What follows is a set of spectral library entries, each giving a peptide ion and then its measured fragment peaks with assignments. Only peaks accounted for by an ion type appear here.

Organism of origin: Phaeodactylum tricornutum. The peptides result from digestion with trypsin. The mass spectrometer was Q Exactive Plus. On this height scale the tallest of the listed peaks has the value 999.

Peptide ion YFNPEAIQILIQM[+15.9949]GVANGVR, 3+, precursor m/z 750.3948
175.119 ... 621 y1, 199.180 ... 255 int IL-CO, 212.102 ... 226 int NP, 227.102 ... 370 int PE, 227.174 ... 130 int IL, 228.133 ... 100 int GVA, 242.149 ... 532 int IQ, 262.118 ... 100 int FN, 283.143 ... 896 a2, 298.139 ... 690 int PEA
311.139 ... 487 b2, 313.187 ... 139 int AIQ, 331.208 ... 333 y3, 355.233 ... 240 int IQI, 411.224 ... 299 int PEAI, 412.181 ... 120 int NPEA, 425.182 ... 246 b3, 445.250 ... 318 y4, 516.288 ... 877 y5, 539.280 ... 311 int PEAIQ
615.355 ... 135 y6, 652.362 ... 228 int PEAIQI, 672.380 ... 932 y7, 705.281 ... 103 b6-NH3, 722.316 ... 367 b6, 755.410 ... 565 y8-CH4SO, 818.366 ... 105 b7-NH3, 819.409 ... 678 y8, 835.403 ... 200 b7, 883.474 ... 999 y9-CH4SO
930.441 ... 246 y9-NH3, 947.467 ... 747 y9, 963.465 ... 430 b8, 996.559 ... 572 y10-CH4SO, 1060.556 ... 485 y10, 1076.536 ... 355 b9, 1109.642 ... 300 y11-CH4SO, 1173.634 ... 266 y11, 1222.727 ... 125 y12-CH4SO
Reliability: confident, 99%

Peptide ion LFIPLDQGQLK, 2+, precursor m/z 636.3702
101.071 ... 49 Imm-Q, 120.080 ... 506 Imm-F, 129.102 ... 490 y1-H2O, 130.086 ... 67 y1-NH3, 147.112 ... 144 y1, 183.148 ... 199 int IP-CO, 186.086 ... 72 int QG, 211.143 ... 96 int IP, 233.164 ... 976 a2, 244.092 ... 50 int DQ
260.195 ... 137 y2, 261.158 ... 999 b2, 326.170 ... 91 int PLD, 445.275 ... 103 y4, 449.751 ... 336 y8(2+), 454.230 ... 63 int PLDQ, 556.309 ... 81 y5-NH3, 573.337 ... 127 y5, 639.306 ... 108 int PLDQGQ, 688.360 ... 219 y6
801.442 ... 145 y7, 898.495 ... 816 y8, 1011.581 ... 80 y9
Reliability: confident, 99%

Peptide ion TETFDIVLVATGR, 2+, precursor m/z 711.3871
102.055 ... 161 Imm-E, 120.081 ... 999 Imm-F, 143.118 ... 173 int VA-CO, 159.076 ... 90 int TG, 171.112 ... 118 int VA, 175.118 ... 323 y1, 201.123 ... 277 int DI-CO, 203.102 ... 479 a2, 213.087 ... 174 b2-H2O, 221.128 ... 222 int TF-CO
229.118 ... 107 int DI, 231.097 ... 721 b2, 249.122 ... 110 int TF, 314.133 ... 241 b3-H2O, 332.145 ... 228 b3, 333.186 ... 115 y3, 364.149 ... 296 int TFD, 404.224 ... 308 y4, 503.294 ... 323 y5, 576.225 ... 133 b5-H2O
594.239 ... 89 b5, 616.377 ... 555 y6, 715.443 ... 769 y7, 828.528 ... 377 y8, 943.552 ... 460 y9, 1090.622 ... 313 y10, 1191.662 ... 341 y11
Reliability: confident, 99%